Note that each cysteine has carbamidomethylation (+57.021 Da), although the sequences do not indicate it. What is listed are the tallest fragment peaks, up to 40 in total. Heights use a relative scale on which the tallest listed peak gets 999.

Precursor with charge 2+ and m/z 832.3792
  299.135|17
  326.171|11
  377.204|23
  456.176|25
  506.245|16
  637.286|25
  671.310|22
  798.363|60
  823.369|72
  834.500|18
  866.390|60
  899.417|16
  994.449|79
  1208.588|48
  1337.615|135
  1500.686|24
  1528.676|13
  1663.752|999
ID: YYEK[+86.0368]QTQMETEK, strong, 90%
Elemental formula: C72H110N16O27S
Calculated mass: 1662.7447 Da
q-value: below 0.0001
Protein: Presequence protease, mitochondrial (Pitrm1, Q8K411)
Protein positions: 510-521
Species: Mus musculus
Ions assigned:
1663.752: precursor
1337.615: y10
994.449: y8
823.369: precursor-H2O++
798.363: b5
866.390: y7
1208.588: y9
456.176: b3
637.286: y5
1500.686: y11
377.204: y3
299.135: a2
899.417: b6
506.245: y4

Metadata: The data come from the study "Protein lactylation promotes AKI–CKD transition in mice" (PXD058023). Species sampled: Mus musculus. Sample details: material: kidney. The digesting enzyme was trypsin. Run on timsTOF Pro. Where isotope peaks gave a fragment's charge, it was converted to its singly charged m/z.